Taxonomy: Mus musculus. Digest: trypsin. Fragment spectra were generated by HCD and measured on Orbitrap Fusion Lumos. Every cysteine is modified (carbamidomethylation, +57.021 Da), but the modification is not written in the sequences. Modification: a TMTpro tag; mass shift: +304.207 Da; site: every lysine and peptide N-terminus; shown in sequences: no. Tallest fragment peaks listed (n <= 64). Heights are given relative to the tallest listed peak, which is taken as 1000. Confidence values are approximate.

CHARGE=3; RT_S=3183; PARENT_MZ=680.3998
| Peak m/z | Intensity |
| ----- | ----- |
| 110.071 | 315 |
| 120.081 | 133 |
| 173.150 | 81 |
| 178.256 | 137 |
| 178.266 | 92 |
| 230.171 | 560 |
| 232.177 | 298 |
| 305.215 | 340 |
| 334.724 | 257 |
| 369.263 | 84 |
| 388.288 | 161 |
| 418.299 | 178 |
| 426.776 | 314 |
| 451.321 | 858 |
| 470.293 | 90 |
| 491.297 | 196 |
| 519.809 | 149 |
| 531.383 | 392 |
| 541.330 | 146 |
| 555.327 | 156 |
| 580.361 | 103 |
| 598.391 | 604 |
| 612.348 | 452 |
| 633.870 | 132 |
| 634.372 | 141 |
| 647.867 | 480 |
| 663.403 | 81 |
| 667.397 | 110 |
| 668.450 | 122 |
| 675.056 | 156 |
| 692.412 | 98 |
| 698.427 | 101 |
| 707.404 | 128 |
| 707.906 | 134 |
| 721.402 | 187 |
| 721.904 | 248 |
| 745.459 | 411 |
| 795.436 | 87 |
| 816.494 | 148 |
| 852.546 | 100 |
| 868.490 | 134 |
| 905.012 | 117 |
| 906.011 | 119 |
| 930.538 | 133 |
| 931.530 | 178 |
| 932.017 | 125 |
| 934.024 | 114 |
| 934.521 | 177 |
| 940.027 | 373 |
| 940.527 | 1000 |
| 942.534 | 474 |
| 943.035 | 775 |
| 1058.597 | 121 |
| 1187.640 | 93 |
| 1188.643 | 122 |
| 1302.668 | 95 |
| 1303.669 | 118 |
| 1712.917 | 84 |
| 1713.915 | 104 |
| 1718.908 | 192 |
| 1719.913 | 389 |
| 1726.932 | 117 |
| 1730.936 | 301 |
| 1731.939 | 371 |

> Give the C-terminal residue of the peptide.
Lysine, K.

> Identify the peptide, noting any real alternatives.
#1 KDEGANAFFK, 99%

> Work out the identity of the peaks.
- 451.321: y1
- 598.391: y2
- 745.459: y3
- 816.494: y4
- 930.538: y5
- 1058.597: y7
- 1187.640: y8
- 1302.668: y9
- 369.263: b1 2+
- 852.546: b2
- 426.776: b2 2+
- 491.297: b3 2+
- 519.809: b4 2+
- 555.327: b5 2+
- 612.348: b6 2+
- 647.867: b7 2+
- 721.402: b8 2+
- 120.081: immonium F
- 305.215: whole tag
- 721.904: b8 2+ isotope
- 1188.643: y8 isotope
- 1303.669: y9 isotope

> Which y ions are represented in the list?
y1, y2, y3, y4, y5, y7, y8 and y9.

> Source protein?
ADP/ATP translocase 1 (Slc25a4, P48962), residues 263 to 272.